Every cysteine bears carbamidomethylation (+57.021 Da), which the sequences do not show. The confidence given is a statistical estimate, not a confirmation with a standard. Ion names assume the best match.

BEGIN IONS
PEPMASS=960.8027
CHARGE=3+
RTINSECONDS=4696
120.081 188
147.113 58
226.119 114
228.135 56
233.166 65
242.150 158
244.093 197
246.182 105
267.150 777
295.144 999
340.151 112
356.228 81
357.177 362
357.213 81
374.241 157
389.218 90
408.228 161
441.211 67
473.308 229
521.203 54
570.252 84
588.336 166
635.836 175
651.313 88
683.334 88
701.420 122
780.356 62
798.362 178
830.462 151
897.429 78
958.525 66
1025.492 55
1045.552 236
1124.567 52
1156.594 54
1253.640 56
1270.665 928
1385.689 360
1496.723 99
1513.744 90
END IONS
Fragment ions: 147.113 y1, 246.182 y2, 374.241 y3, 473.308 y4, 588.336 y5, 701.420 y6, 830.462 y7, 958.525 y8, 1045.552 y9, 1270.665 y11, 635.836 y11^2+, 1385.689 y12, 1513.744 y13, 356.228 y3-H2O, 357.213 y3-NH3, 1156.594 y10-NH3, 1253.640 y11-NH3, 1496.723 y13-NH3, 226.119 int(PQ), 228.135 int(VQ), 242.150 int(LQ), 244.093 int(QD), 267.150 int(FF-CO), 295.144 int(FF), 357.177 int(LQD), 389.218 int(FLQ), 408.228 int(FFL), 441.211 int(PQSQ), 570.252 int(PQSQE), 683.334 int(PQSQEL), 120.081 immonium F
Rank 1: [+42.0106]-VWEEAFRFFLQDPQSQELDVQVK (confidence 90%)
Modified residues: acetylation on the N-terminus | Elemental formula: C133H194N32O40 | Calculated mass: 2879.4130 Da | Explained intensity: 90% | Protein: Extended synaptotagmin-1 (ESYT1, Q9BSJ8) | Residues: 524-546 | Protein's organism: Homo sapiens | Observed mass: 2879.386 Da

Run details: The biological source of the sample is Homo sapiens. Recorded for this sample: clinical group: histologically normal; time: fetal; material: liver; extract: basic reversed-phase peptide fractionation; method: basic reversed-phase fractionation, LTQ Orbitrap Elite; fraction: 16. Fragment ions were generated by HCD.